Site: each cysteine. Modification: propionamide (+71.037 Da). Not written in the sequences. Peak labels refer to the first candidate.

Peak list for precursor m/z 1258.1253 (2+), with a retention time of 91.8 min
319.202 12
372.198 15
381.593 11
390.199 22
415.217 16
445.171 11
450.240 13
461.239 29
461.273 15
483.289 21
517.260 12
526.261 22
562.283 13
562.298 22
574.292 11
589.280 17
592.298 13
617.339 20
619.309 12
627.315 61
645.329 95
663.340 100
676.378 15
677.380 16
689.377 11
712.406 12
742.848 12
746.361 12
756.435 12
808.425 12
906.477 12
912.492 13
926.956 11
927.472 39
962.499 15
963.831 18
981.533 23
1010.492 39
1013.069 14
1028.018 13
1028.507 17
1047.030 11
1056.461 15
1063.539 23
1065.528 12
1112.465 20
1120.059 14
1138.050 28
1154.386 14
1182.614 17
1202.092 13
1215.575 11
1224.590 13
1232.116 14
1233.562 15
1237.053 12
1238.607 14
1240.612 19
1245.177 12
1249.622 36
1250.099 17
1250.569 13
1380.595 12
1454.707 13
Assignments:
b3-H2O: 372.198
b3: 390.199
b4: 461.239
y4: 461.273
b5: 562.283
b6-H2O: 645.329
b6: 663.340
y17(2+): 926.956
y9: 1010.492
y19(2+): 1028.018
y20(2+): 1063.539
y21(2+): 1120.059
y11: 1224.590
precursor-NH3(2+): 1249.622
y13: 1454.707
Proposed peptide: EFIATTPSITTETISTTMENSLK 0.90
Molecular formula: C108H179N25O41S | Calculated monoisotopic mass: 2514.2411 Da | Precursor mass error: -2.0 ppm | From protein: Band 4.1-like protein 1 (EPB41L1, Q9H4G0) | Protein positions: 739-761 | Taxon: Homo sapiens | Measured neutral mass: 2514.236 Da | Stretches of unproven order: E1-F2, P7-T10, T11-E12, T13-I14, S15-E19, N20-K23

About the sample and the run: Organism of origin: Homo sapiens. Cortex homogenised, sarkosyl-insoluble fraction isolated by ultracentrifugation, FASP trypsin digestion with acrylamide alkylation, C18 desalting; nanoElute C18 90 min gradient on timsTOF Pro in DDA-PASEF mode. Sample conditions: material: cerebral cortex; clinical group: Alzheimer disease; extract: sarkosyl-insoluble fraction. The protein sample was treated with trypsin for digestion. Mass spectrometer used: timsTOF Pro.